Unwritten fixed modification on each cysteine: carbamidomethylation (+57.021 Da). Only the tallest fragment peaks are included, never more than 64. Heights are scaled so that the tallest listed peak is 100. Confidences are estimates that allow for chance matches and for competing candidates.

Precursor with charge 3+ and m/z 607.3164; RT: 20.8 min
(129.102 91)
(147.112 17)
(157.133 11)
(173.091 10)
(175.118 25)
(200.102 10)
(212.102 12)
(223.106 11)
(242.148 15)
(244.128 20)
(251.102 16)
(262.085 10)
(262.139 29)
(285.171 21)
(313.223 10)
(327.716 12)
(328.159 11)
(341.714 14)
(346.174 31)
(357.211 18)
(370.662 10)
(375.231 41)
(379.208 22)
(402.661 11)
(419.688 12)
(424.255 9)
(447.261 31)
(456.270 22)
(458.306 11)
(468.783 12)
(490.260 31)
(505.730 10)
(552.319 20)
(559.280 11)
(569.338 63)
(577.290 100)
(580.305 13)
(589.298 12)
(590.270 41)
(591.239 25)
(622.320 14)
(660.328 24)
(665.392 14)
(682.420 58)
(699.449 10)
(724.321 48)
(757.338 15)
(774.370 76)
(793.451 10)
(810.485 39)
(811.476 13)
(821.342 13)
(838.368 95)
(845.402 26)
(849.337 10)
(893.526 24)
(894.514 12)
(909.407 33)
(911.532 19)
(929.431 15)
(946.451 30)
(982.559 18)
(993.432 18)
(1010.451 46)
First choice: KLAQQLQTANM[+15.9949]SDSIR [0.99]
PTMs: oxidation on M11
Elemental formula: C74H130N24O27S
Calculated mass: 1818.9258 Da
Mass error: +0.9 ppm
Share of listed intensity explained: 68%
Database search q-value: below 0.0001
Organism: Caenorhabditis elegans
Order not shown by the fragments: K1-A3, S14-I15
Identified fragments: 577.290 is y5; 838.368 is y7; 774.370 is y7-CH4SO; 569.338 is b5; 682.420 is b6; 724.321 is y6; 1010.451 is y9; 375.231 is y3; 810.485 is b7; 909.407 is y8; 447.261 is b8-H2O²⁺; 490.260 is y4; 946.451 is y9-CH4SO; 845.402 is y8-CH4SO; 175.118 is y1; 660.328 is y6-CH4SO; 893.526 is b8-H2O; 456.270 is b8²⁺; 285.171 is b5²⁺; 552.319 is b5-NH3; 911.532 is b8; 982.559 is b9; 993.432 is y9-NH3; 242.148 is int(QL); 622.320 is b11²⁺; 665.392 is b6-NH3; 341.714 is b6²⁺; 821.342 is y7-NH3; 419.688 is y7²⁺; 328.159 is int(AQQ); 559.280 is y5-H2O; 262.085 is int(NM[+15.9949]); 200.102 is int(AQ); 313.223 is b3; 505.730 is y9²⁺; 173.091 is int(TA); 793.451 is b7-NH3; 424.255 is b4-NH3

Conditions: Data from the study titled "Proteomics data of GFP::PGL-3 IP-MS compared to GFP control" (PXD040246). Organism(s): Caenorhabditis elegans. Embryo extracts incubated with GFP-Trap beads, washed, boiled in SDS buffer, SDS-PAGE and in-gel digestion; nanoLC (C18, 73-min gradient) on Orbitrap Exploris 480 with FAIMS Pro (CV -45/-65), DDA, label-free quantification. Digestion: trypsin. Mass spectrometer: Orbitrap Exploris 480. Fragmentation method: HCD.